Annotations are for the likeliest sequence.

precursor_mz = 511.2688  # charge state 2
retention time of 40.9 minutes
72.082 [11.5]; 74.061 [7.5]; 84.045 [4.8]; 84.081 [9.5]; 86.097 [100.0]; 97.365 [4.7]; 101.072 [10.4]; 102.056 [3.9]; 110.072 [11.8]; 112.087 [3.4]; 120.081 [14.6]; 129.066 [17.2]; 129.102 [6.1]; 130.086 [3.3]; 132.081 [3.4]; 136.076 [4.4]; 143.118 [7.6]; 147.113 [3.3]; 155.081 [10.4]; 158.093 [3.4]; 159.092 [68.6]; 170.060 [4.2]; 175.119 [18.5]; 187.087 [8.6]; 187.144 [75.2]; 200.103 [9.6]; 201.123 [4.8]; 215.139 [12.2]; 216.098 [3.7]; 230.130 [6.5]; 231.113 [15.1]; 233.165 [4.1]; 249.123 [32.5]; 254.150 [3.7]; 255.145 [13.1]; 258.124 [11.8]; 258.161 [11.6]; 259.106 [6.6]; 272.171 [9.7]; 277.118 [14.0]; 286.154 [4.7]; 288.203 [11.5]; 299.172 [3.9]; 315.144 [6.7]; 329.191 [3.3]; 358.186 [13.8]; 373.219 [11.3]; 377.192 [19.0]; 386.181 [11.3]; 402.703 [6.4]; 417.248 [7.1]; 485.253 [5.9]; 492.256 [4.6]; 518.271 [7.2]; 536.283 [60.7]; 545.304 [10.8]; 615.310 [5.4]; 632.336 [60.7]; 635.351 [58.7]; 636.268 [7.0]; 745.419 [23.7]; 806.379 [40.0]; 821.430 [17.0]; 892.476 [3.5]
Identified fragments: 175.12 y1; 288.20 y2; 417.25 y3; 545.30 y4; 632.34 y5; 745.42 y6; 277.12 b2; 158.09 y1-17; 615.31 y5-17; 259.11 b2-18; 102.06 a1; 249.12 a2; 84.05 E-18 immonium; 86.10 L/I immonium; 101.07 Q immonium; 112.09 R-17 immonium; 120.08 F immonium
Putative peptide: EFISQELR (confidence 99%)
Monoisotopic mass: 1020.5240 Da
Precursor mass error: -0.9 ppm
Share of listed intensity explained: 34%
Cleavages seen: 6 of 7
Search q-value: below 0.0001
Organism: Paracoccus denitrificans
Precursor neutral mass: 1020.523 Da
Residues whose order the peaks leave open: E1-F2
Further peaks fit a co-eluting peptide: AGAWVYTPR, charge 2, m/z 510.76; its peaks: 129.07 b2; 200.10 b3; 272.17 y2; 373.22 y3; 386.18 b4; 485.25 b5; 536.28 y4; 635.35 y5; 821.43 y6

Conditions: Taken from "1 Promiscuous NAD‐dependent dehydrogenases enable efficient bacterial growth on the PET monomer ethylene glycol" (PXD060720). The sample analysed here came from Paracoccus denitrificans SD1. Sample details: material: cells. Protease for the digest: trypsin. Recorded with HCD fragmentation (instrument: Orbitrap Exploris 480).